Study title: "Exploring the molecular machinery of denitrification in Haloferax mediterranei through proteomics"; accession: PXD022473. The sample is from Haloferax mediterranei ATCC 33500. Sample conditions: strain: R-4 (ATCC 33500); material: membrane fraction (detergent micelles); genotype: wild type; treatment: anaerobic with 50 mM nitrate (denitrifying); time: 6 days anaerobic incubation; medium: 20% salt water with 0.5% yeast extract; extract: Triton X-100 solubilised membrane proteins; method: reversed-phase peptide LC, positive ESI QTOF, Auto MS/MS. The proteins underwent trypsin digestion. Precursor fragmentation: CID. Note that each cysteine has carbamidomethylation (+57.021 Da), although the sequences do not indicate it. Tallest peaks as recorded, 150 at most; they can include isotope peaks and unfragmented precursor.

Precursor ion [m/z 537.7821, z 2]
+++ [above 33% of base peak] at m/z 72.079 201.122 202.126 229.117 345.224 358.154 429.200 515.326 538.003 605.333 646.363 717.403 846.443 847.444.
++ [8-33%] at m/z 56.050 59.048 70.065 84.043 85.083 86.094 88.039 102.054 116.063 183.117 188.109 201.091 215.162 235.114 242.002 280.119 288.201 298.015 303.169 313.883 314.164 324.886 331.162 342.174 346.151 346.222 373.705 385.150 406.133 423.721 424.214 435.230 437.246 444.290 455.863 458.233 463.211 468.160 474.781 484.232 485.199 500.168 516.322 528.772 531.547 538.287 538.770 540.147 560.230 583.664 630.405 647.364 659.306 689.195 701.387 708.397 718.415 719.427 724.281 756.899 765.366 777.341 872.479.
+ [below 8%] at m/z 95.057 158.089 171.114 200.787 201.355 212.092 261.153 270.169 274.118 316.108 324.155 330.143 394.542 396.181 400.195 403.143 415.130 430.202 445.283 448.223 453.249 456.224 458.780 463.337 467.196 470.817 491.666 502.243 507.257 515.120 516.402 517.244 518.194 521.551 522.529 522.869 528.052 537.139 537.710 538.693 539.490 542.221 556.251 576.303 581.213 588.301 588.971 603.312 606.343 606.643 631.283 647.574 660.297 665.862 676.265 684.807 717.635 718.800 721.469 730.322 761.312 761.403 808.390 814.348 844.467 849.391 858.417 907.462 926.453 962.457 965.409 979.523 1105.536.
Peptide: DIEAMAVGLR (secure)
Chemical formula: C45H79N13O15S
Theoretical neutral mass: 1073.5539 Da
Error: -4.0 ppm
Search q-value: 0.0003
Species: Haloferax mediterranei
Neutral mass: 1073.550 Da
Interpreted peaks: 72.079 = imm. V; 84.043 = imm. E-H2O; 86.094 = imm. L/I; 88.039 = a1; 102.054 = imm. E; 158.089 = y1-NH3; 201.122 = a2; 229.117 = b2; 274.118 = AMA internal; 288.201 = y2; 345.224 = y3; 358.154 = b3; 423.721 = y8++; 429.200 = b4; 430.202 = b4 isotope; 444.290 = y4; 515.326 = y5; 528.772 = prec-H2O++; 542.221 = b5-H2O; 560.230 = b5; 631.283 = b6; 646.363 = y6; 647.364 = y6 isotope; 717.403 = y7; 846.443 = y8; 847.444 = y8 isotope